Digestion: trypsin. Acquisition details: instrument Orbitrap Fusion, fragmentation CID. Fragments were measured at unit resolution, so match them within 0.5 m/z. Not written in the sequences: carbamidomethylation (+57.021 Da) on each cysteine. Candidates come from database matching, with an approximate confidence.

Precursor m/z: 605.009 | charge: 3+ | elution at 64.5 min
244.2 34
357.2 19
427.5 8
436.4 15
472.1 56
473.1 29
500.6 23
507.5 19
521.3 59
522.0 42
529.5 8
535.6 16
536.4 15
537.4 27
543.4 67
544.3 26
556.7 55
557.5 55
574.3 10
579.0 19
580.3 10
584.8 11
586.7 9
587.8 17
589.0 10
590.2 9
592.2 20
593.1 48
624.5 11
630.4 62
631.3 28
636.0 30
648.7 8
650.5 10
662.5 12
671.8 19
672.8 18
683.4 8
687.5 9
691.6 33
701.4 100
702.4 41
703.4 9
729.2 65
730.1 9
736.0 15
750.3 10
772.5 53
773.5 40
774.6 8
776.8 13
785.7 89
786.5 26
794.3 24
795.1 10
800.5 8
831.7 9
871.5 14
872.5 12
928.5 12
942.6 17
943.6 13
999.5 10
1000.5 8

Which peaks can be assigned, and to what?
244.2 y2 +PK; 543.4 y5 +ADL; 630.4 y6 +S; 701.4 y7 +A; 772.5 y8 +A; 507.5 y11 2+ +AAV; 574.3 b5; 687.5 b6 +L; 800.5 b7 +I; 521.3 b10 2+ +AAV; 556.7 b11 2+ +A; 636.0 b13 2+ +AS; 729.2 b15 2+ +AD; 785.7 b16 2+ +L; 683.4 y7-H2O; 662.5 b14-H2O 2+; 357.2 y3 or b3-NH3; 436.4 y9 2+ or b8 2+; 472.1 y10 2+ or b9 2+; 871.5 y9 or b8; 942.6 y10 or b9; 544.3 y5 M+1; 631.3 y6 M+1; 702.4 y7 M+1

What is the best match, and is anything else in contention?
MNKAELIAAVAASADLPK
Confidence in the match: 0.99

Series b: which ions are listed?
b5, b6, b7, b10, b11, b13, b15 and b16.

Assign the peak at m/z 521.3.
m/z 521.3 is b10 2+: the first 10 residues (MNKAELIAAV), charge 2+.

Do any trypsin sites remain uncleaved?
1 missed, following K3.